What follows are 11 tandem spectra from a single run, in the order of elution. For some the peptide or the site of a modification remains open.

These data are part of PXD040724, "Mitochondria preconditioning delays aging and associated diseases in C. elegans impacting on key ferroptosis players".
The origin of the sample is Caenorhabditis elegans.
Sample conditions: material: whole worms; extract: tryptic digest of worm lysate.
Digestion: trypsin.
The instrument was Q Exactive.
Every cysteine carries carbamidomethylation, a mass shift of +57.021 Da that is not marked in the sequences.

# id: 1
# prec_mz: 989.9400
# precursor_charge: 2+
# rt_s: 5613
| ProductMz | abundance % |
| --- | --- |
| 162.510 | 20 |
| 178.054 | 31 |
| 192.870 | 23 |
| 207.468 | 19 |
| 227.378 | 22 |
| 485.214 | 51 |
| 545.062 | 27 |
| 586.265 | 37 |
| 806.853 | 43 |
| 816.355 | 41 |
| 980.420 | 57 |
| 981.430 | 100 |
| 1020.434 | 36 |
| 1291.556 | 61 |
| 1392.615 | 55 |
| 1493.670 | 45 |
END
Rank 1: AFEHTTSYDESISGFMR at M+1 - 60%
Peaks accounted for: b4 at 485.21, b5 at 586.27, y14-H2O 2+ at 806.85, precursor-H2O 2+ at 980.42, y11 at 1291.56, y12 at 1392.62, y13 at 1493.67

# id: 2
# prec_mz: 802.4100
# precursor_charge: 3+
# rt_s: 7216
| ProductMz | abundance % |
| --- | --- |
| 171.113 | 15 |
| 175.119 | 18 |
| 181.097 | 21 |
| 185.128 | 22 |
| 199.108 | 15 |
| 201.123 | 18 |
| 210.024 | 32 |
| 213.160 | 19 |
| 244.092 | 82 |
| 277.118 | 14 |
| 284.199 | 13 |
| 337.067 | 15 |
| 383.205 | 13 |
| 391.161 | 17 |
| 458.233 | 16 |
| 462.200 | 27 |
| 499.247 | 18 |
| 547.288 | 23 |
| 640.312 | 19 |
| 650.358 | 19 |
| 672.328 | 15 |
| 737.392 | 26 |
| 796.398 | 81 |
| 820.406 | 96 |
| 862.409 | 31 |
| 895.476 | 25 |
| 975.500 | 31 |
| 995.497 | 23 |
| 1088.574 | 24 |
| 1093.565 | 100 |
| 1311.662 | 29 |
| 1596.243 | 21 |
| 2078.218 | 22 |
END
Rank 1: DQFAISHDKLGVPTVGVFTNMK at M+1 - 90%
Peaks accounted for: int. LG at 171.11, int. PT-H2O at 181.10, int. AI at 185.13, int. PT at 199.11, int. IS at 201.12, b2 at 244.09, b3 at 391.16, b4 at 462.20, y10 2+ at 547.29, y5 at 640.31, y7 at 796.40, y8 at 895.48, y10 at 1093.57, b12 at 1311.66

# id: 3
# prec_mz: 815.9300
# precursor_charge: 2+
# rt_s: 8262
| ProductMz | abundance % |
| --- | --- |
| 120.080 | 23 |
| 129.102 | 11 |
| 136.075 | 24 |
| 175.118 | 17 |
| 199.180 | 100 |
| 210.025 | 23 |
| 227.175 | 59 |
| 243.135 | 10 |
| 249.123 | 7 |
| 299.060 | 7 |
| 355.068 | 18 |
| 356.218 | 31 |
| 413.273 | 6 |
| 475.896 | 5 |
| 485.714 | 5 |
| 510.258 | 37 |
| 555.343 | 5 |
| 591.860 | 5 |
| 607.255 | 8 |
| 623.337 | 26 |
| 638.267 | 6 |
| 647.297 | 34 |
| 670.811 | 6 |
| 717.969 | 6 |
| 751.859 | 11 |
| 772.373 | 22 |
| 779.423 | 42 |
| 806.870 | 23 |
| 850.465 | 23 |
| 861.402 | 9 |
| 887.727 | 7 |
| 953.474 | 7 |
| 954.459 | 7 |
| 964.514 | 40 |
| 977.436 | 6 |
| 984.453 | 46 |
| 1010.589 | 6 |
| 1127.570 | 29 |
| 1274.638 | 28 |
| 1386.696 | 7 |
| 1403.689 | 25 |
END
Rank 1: LIEFYNAGVISFEK at M+1 - 99%
Peaks accounted for: imm F at 120.08, y1-H2O at 129.10, imm Y at 136.08, a2 at 199.18, b2 at 227.18, int. IE at 243.14, b3 at 356.22, y4 at 510.26, y5 at 623.34, y7 at 779.42, y8 at 850.47, y9 at 964.51, y10 at 1127.57, y11 at 1274.64, y12 at 1403.69

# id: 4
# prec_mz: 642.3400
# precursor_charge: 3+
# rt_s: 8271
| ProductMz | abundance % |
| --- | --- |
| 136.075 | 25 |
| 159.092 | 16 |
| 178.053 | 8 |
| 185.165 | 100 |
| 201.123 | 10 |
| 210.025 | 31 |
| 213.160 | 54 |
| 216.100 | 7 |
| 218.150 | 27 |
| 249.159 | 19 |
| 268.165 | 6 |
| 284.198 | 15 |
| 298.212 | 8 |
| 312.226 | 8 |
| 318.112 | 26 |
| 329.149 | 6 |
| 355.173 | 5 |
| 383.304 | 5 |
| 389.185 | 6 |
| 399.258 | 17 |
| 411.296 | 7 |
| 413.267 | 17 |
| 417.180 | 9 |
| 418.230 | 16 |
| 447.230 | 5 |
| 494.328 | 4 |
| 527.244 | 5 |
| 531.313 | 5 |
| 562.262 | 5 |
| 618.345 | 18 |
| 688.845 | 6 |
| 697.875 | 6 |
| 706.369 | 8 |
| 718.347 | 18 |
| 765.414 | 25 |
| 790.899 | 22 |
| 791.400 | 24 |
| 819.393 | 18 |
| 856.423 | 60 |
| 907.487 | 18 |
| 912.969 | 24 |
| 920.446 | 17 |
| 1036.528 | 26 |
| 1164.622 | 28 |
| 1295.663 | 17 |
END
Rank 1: VLMGEVMKEAAFSLAEAK at M+1 - 99%
Peaks accounted for: a2 at 185.17, y2-NH3 at 201.12, b2 at 213.16, y2 at 218.15, int. MGE at 318.11, int. MKE at 389.19, int. MGEV at 417.18, y4 at 418.23, y5 at 531.31, y6 at 618.35, y13 2+ at 697.88, y7 at 765.41, y15 2+ at 790.90, y15 2+ isotope at 791.40, y16 2+ at 856.42, y9 at 907.49, y17 2+ at 912.97, y10 at 1036.53, y11 at 1164.62, y12 at 1295.66

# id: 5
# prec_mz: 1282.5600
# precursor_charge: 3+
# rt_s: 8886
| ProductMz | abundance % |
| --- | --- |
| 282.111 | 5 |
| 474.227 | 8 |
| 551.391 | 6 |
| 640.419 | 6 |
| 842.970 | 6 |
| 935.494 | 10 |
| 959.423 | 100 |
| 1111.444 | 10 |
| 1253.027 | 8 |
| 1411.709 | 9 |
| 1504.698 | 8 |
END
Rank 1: AYHCDSTIYALDLESGEWTETSDQLPLCDSPRD at M+1 - 55%
Peaks accounted for: y4 at 474.23, y8 at 959.42, b9 at 1111.44

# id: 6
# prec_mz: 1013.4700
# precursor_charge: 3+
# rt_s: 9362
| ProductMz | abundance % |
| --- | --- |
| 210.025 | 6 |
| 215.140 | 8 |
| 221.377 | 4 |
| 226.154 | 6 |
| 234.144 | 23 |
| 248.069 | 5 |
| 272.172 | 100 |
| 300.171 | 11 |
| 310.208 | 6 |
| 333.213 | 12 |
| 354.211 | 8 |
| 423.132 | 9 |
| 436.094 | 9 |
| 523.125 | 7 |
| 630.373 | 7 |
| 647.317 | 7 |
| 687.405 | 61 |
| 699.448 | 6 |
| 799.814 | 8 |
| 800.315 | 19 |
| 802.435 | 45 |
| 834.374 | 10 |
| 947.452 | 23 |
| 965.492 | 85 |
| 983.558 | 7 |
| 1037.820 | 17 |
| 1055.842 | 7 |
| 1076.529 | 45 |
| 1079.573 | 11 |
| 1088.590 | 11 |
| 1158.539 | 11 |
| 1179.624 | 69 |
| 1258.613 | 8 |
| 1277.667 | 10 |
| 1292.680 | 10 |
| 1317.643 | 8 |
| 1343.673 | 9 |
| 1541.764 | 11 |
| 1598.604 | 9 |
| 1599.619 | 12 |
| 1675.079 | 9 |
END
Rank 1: ISFSHFDLESCCDFITIYDGPTVVSK at M+1 - 90%
Peaks accounted for: int. IT at 215.14, y2 at 234.14, int. SC at 248.07, y3 at 333.21, int. CDF at 423.13, int. CCD at 436.09, int. SCCD at 523.13, y6 at 630.37, y7 at 687.41, b13 2+ at 799.81, b13 2+ isotope at 800.32, y8 at 802.44, b7 at 834.37, b8 at 947.45, y9 at 965.49, y11 at 1179.62, b13 at 1598.60, b13 isotope at 1599.62

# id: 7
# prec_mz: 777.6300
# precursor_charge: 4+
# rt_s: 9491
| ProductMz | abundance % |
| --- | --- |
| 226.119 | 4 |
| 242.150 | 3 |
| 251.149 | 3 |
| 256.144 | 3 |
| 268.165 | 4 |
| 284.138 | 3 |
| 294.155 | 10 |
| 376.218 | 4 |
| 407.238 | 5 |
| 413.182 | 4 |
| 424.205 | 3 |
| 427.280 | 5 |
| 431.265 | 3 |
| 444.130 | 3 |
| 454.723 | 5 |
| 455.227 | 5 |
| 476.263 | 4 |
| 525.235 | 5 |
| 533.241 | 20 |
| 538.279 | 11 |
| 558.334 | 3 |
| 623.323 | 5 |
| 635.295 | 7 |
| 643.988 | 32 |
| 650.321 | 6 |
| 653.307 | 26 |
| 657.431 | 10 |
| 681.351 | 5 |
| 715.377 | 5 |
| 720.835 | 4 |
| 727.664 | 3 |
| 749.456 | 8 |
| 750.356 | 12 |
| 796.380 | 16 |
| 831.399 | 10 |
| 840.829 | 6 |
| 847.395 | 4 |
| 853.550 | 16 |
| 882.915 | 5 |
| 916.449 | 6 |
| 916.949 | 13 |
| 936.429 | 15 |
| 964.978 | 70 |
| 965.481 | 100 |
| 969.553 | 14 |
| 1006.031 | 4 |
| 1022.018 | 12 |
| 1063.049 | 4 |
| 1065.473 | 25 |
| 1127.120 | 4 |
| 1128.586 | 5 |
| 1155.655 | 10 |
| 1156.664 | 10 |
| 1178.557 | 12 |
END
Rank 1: VGHLMDPWELPGLAHFCEHMLFLGTAK at M+1 - 90%
Peaks accounted for: int. GLA at 242.15, int. HL at 251.15, int. PW-CO at 256.14, int. LPG at 268.17, int. PW at 284.14, b3 at 294.16, y4 at 376.22, b4 at 407.24, int. PWE at 413.18, int. LFLG at 431.27, int. PGLAH at 476.26, b9 2+ at 533.24, b5 at 538.28, b6-H2O at 635.30, b6 at 653.31, y18 3+ at 681.35, y7 at 749.46, b7 at 750.36, y14 2+ at 831.40, y16 2+ at 916.45, y16 2+ isotope at 916.95, b8 at 936.43, y17 2+ at 964.98, y17 2+ isotope at 965.48, b9 at 1065.47, y10-H2O at 1128.59, b10 at 1178.56

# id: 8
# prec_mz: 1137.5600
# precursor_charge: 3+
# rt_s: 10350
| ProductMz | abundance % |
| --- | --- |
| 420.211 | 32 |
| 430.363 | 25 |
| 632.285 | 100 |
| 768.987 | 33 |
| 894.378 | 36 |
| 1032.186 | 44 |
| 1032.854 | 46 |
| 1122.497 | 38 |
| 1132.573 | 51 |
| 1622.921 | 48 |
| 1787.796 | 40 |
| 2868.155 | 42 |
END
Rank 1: TVTDVRPEWLLQIAPQYYDLDN(deam)FPDGDTK - 40% / TVTDVRPEWLLQIAPQYYDLDNFPDGDTK at M+1 - 20%
A deamidated peptide is hard to tell from a heavier isotope of the unmodified one.
Peaks accounted for (first sequence): y4 at 420.21, y6 at 632.29, y8 at 894.38, y10 at 1122.50, b14 at 1622.92

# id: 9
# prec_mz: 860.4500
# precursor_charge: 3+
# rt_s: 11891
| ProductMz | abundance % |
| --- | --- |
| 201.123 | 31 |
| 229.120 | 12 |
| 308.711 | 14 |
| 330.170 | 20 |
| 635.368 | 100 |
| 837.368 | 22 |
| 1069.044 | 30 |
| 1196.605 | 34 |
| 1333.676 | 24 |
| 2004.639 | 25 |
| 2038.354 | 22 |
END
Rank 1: DLTINSLFLDLHGNVVDYFGGIR at M+1 - 35%
Peaks accounted for: a2 at 201.12, b2 at 229.12, b3 at 330.17, y11 at 1196.61, y12 at 1333.68

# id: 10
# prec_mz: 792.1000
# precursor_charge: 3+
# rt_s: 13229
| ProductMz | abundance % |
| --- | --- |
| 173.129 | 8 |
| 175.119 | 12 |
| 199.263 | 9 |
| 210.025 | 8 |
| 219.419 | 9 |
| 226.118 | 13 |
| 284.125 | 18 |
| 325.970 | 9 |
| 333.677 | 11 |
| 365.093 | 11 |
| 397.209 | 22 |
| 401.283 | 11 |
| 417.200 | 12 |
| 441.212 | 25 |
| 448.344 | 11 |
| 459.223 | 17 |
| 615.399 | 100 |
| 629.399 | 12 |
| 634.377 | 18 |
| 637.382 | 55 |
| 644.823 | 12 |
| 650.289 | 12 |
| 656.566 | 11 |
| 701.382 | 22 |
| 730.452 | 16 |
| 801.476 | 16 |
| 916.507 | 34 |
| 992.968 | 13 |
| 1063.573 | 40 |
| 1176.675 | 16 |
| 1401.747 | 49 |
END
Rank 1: EFVTVPGELPQLFDATLDILR at M+1 - 90%
Peaks accounted for: y1 at 175.12, int. PGE at 284.13, int. PGEL at 397.21, y3 at 401.28, b4-H2O at 459.22, y5 at 629.40, y12 2+ at 701.38, y6 at 730.45, y7 at 801.48, y8 at 916.51, y9 at 1063.57, y10 at 1176.68, y12 at 1401.75

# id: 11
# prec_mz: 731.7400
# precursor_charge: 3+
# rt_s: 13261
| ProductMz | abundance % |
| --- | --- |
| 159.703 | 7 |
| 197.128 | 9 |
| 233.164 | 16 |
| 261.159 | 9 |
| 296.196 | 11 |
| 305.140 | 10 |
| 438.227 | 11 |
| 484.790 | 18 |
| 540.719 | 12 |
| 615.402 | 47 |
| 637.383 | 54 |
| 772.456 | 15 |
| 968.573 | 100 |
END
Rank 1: IFMAVPSFAFIPVVVNALEK at M+1 - 60%
Peaks accounted for: int. VP at 197.13, a2 at 233.16, b2 at 261.16, int. PVV at 296.20, y9 2+ at 484.79, y7 at 772.46, y9 at 968.57